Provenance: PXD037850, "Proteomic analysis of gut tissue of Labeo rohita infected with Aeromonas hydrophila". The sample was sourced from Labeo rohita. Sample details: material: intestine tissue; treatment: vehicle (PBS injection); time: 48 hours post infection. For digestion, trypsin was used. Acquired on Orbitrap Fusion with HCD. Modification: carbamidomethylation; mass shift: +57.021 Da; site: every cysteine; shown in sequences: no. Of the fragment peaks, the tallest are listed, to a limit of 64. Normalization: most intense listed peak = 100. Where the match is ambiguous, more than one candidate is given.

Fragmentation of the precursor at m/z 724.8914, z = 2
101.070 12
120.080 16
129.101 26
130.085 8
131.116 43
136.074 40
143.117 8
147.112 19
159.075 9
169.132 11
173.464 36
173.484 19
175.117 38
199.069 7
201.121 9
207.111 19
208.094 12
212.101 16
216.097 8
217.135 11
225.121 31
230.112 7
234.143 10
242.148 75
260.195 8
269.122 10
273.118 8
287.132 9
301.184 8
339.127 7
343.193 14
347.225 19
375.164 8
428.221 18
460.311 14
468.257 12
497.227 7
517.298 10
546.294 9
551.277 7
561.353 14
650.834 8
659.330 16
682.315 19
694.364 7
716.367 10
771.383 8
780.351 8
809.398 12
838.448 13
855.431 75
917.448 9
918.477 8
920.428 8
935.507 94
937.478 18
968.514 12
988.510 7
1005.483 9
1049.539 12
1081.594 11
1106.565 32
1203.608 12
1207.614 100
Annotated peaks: y1 +K = 147.112; y2 +I = 260.195; y3 +S = 347.225; y4 +L = 460.311; y5 +T = 561.353; y7 +NY = 838.448; y8 +P = 935.507; y8++ = 468.257; y9 +N = 1049.539; y10 +G = 1106.565; y11 +T = 1207.614; b2 +IQ = 242.148; b3 +T = 343.193; y1-H2O = 129.101; y1-NH3 = 130.085; y8-NH3 = 918.477; y12-H2O++ = 659.330; b2-NH3 = 225.121; b5-NH3 = 497.227; precursor-NH3++ = 716.367; internal TG = 159.075; internal LS = 201.121; internal NP = 212.101; internal QT = 230.112; internal GNP = 269.122; internal TGN = 273.118; internal QTG = 287.132; internal PNY = 375.164; imm. Q = 101.070; imm. Y = 136.074
Matches:
  IQTGNPNYTLSIK: 99%
Chemical formula: C64H105N17O21 | Calculated mass: 1447.7671 Da | Error: +0.8 ppm | Order not fixed by the main ion series: I1-Q2, N7-Y8